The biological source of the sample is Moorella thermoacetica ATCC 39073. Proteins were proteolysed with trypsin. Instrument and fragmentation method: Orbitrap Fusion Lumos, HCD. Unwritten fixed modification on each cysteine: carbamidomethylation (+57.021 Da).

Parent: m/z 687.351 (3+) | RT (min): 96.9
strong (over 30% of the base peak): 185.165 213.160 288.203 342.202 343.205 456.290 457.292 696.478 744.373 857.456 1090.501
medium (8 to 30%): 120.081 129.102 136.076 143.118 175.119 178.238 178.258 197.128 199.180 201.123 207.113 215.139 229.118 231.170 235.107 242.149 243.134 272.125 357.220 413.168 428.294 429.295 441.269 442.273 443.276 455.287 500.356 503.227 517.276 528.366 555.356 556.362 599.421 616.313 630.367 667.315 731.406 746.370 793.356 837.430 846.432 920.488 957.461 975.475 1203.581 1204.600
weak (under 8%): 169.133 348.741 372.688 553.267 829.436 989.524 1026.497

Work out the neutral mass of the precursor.
That works out to 2059.031 Da: (m/z − 1.00728) × 3.

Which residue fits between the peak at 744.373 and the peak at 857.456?
A gap of 113.083 fits leucine or isoleucine (L/I), residue mass 113.084.

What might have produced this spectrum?
KN(deam)GAMLQIIDEDTLNDLR - 0.95

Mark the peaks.
175.12 y1 | 288.20 y2 | 517.28 y4 | 731.41 y6 | 846.43 y7 | 975.48 y8 | 1090.50 y9 | 1203.58 y10 | 503.23 b5 | 616.31 b6 | 744.37 b7 | 372.69 b7++ | 857.46 b8 | 957.46 y8-H2O | 342.20 internal IID